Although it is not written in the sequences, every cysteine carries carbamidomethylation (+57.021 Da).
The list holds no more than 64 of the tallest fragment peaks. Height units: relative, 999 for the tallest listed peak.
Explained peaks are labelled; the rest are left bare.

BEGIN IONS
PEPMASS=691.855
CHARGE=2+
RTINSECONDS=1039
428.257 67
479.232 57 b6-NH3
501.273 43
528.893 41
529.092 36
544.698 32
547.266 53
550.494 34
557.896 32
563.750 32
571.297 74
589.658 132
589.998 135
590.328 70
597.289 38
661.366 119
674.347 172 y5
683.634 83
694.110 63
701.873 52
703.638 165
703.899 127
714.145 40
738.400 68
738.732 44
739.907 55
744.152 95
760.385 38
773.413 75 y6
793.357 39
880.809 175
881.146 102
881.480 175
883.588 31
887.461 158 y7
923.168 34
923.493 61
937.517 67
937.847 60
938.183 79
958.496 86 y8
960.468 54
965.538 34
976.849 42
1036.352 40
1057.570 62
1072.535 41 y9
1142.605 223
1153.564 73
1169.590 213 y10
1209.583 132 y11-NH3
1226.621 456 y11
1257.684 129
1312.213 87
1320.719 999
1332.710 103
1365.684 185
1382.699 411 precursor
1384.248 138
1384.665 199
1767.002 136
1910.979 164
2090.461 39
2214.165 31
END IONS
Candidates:
  GVGPNANVQELER - very strong, 99%
PTMs: none | Matched intensity: 25% | Cleavages seen: 7 of 12 | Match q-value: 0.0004 | From protein: von Willebrand factor (VWF, P04275) | Protein positions: 1629-1641 | Specificity: one end was not made by the enzyme | Order not fixed by the main ion series: G1-V2, Q9-R13

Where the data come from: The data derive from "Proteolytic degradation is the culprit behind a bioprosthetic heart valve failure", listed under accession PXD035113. The sample comes from Homo sapiens. The peptides result from digestion with trypsin. Tandem mass spectra were obtained on maXis.